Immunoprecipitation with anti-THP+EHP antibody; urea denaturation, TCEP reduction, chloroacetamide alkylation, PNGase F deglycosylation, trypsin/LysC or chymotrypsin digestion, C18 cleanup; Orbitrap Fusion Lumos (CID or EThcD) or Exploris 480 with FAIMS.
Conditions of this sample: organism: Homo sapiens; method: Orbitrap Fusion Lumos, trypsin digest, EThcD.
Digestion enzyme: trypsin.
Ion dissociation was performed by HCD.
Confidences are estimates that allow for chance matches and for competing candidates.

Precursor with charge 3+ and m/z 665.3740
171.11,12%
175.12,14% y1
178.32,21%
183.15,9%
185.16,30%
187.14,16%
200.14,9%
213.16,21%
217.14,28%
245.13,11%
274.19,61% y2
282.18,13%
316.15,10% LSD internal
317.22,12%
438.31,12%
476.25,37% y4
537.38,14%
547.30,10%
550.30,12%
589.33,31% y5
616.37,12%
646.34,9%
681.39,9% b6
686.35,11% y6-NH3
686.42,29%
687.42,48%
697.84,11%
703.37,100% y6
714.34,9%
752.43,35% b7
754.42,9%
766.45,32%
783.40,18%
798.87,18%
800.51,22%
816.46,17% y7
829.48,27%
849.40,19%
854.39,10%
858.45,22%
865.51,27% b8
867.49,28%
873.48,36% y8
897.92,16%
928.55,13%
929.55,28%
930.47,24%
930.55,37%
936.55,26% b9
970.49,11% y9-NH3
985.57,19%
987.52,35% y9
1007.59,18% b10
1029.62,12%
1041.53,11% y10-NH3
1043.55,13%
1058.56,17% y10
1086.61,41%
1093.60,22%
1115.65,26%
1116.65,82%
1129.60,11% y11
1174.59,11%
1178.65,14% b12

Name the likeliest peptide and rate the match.
IKVNPEALAANGLNLSDVR
Estimated confidence: 99%
Probably mixed in: KPVLVGGDTPTSDGYMLFHDVDVAK (4+, m/z 666.09): 317.22 (y3), 438.31 (b4), 537.38 (b5), 646.34 (y6), 766.45 (b8), 783.40 (y7), 867.49 (b9), 930.47 (y8), 1043.55 (y9), 1174.59 (y10)